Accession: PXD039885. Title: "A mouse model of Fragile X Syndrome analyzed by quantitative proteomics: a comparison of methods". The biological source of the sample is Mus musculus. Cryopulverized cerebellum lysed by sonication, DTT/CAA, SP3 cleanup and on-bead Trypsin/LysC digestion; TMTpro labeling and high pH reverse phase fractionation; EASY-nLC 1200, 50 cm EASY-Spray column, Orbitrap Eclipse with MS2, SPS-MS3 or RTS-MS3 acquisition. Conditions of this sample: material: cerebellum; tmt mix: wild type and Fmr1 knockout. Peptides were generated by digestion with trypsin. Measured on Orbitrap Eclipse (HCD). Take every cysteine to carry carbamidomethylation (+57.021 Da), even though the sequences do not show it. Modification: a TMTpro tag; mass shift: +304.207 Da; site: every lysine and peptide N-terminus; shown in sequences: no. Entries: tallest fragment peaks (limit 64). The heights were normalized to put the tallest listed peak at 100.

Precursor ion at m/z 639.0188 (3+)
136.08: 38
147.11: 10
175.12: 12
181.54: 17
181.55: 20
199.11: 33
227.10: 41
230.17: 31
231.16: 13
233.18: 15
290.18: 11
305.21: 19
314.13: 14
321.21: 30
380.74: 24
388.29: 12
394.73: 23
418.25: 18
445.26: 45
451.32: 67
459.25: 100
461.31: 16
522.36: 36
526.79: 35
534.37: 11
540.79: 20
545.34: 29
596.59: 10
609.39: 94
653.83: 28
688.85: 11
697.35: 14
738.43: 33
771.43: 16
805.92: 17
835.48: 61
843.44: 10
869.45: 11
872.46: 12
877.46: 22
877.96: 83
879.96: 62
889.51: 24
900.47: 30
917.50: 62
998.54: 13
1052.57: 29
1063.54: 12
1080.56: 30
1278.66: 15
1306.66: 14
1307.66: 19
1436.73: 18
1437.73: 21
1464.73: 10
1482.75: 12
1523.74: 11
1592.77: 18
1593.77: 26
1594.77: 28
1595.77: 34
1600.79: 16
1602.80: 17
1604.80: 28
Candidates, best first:
* RTPEEYPESAK | 0.99
Calculated mass: 1914.0344 Da | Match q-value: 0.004 | Protein match: N(G),N(G)-dimethylarginine dimethylaminohydrolase 1 (Ddah1, Q9CWS0) | Specificity: one end was not made by the enzyme
Peak annotations:
  459.25 b5^2+
  609.39 y3
  451.32 y1
  917.50 b5
  835.48 y5
  227.10 internal-PE
  136.08 imm. Y
  522.36 y2
  199.11 internal-TP
  738.43 y4
  900.47 b5-NH3
  1080.56 b6
  321.21 b3-H2O^2+
  1052.57 a6
  545.34 b2-NH3
  653.83 b8^2+
  889.51 a5
  394.73 b4^2+
  1437.73 y10-H2O iso1
  540.79 b6^2+
  305.21 whole tag
  1307.66 b8 iso1
  1436.73 y10-H2O
  418.25 y5^2+
  461.31 b1
  771.43 b4-NH3
  1278.66 a8
  314.13 internal-PES
  1306.66 b8
  697.35 b9^2+
  231.16 b1^2+
  998.54 y6
  1063.54 b6-NH3
  534.37 a2
  1464.73 b10